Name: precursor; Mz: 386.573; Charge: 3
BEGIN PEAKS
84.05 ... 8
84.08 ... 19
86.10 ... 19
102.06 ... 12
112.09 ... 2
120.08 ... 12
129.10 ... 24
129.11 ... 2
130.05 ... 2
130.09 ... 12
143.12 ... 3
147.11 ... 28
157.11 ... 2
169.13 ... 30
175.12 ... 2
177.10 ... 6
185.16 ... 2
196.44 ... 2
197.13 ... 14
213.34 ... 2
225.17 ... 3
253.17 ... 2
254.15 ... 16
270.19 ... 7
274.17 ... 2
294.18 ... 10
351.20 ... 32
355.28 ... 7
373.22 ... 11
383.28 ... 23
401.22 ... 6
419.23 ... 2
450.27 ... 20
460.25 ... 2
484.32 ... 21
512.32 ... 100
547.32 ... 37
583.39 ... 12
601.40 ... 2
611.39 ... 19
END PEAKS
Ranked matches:
1. RLLEVPVGFK - 99%
Explained intensity: 92%
Bonds covered: 8 of 9
Precursor neutral mass: 1156.697 Da
Residues the ladder does not order: R1-L2
Fragment annotation: 147.11 is y1 | 294.18 is y2 | 351.20 is y3 | 450.27 is y4 | 547.32 is y5 | 274.17 is y5^2 | 270.19 is b2 | 383.28 is b3 | 512.32 is b4 | 611.39 is b5 | 129.10 is y1-H2O | 130.09 is y1-NH3 | 253.17 is b2-NH3 | 129.11 is a1 | 355.28 is a3 | 484.32 is a4 | 583.39 is a5 | 169.13 is internal-VP-CO | 197.13 is internal-VP | 254.15 is internal-PVG | 401.22 is internal-PVGF | 84.05 is imm(E-H2O) | 84.08 is imm(K-NH3) | 86.10 is imm(L/I) | 102.06 is imm(E) | 112.09 is imm(R-NH3) | 120.08 is imm(F)

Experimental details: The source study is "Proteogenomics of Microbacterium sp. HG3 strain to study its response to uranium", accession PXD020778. Source species: Microbacterium sp. Recorded for this sample: strain: HG3. Protein cleavage by trypsin. Acquired on Q Exactive HF.